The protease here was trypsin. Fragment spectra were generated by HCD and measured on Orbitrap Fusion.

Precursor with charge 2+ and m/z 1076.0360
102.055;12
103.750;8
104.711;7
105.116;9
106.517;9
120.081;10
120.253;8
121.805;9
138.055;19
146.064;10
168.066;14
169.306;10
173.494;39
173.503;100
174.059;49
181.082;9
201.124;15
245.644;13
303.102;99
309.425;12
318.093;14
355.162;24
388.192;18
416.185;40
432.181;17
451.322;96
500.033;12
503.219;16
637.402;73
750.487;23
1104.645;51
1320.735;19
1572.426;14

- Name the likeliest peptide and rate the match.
  (+42.01)-MEISDDVTNPEQLWK(+304.21)
Confidence: firm

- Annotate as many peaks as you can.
  * 303.102 = b2
* 451.322 = y1
* 637.402 = y2
* 1104.645 = y6
* 174.059 = b1
* 416.185 = b3
* 355.162 = internal-PEQ
* 750.487 = y3
* 388.192 = a3
* 503.219 = b4
* 201.124 = internal-IS
* 318.093 = internal-SDD
* 102.055 = imm(E)
* 146.064 = a1

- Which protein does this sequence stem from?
  STEAP1 protein (Steap1, Q9CWR7), residues 1 to 15.

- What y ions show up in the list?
  y1, y2, y3 and y6.

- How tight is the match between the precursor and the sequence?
  Computed m/z 1076.0336, giving +2.2 ppm error.